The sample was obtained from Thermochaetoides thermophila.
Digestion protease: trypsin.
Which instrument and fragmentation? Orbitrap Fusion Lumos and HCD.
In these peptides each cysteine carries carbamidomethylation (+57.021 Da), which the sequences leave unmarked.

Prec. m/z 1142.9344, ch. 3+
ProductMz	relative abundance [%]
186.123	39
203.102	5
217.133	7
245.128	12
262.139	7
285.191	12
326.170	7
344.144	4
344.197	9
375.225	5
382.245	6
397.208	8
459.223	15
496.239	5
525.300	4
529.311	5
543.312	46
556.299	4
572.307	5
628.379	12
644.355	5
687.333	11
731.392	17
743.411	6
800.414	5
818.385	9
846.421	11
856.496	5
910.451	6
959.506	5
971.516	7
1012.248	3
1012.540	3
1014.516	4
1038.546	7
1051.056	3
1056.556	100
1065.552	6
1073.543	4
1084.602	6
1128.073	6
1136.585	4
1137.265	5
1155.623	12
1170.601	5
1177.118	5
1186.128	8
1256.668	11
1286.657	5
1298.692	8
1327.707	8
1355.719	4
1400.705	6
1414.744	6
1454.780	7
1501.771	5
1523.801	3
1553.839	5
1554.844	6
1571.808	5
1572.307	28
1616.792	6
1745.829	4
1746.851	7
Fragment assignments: {"262.139": "y2 +DK", "375.225": "y3 +L", "543.312": "y5 +PA", "644.355": "y6 +T", "731.392": "y7 +S", "846.421": "y8 +D", "959.506": "y9 +I", "1056.556": "y10 +P", "1155.623": "y11 +V", "1256.668": "y12 +T", "1327.707": "y13 +A", "1414.744": "y14 +S", "1501.771": "y15 +S", "1616.792": "y16 +D", "1745.829": "y17 +E", "1571.808": "y30++", "285.191": "b3 +VGK", "382.245": "b4 +P", "529.311": "b5 +F", "628.379": "b6 +V", "743.411": "b7 +D", "856.496": "b8 +I", "971.516": "b9 +D", "1084.602": "b10 +I", "1298.692": "b12 +VD", "1355.719": "b13 +G", "1454.780": "b14 +V", "1553.839": "b15 +V", "1136.585": "b22++", "1186.128": "b23++ +V", "525.300": "y5-H2O", "1038.546": "y10-H2O", "1128.073": "b22-NH3++", "1177.118": "b23-H2O++", "1137.265": "precursor-NH3+++", "186.123": "GK internal", "217.133": "PF-CO internal", "245.128": "PF internal", "326.170": "PID internal", "344.144": "DID internal", "344.197": "PFV internal", "397.208": "PALD internal", "459.223": "PFVD internal", "572.307": "PFVDI internal", "687.333": "PFVDID internal", "1554.844": "b15 iso1"}
Possible identities:
1. VGKPFVDIDIVDGVVKEDSSATVPIDSTPALDK (99%)
PTMs: none | Calculated monoisotopic mass: 3425.7817 Da | Error: -0.1 ppm | Intensity explained: 82% | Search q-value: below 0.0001 | Organism: Chaetomium thermophilum | Precursor neutral mass: 3425.781 Da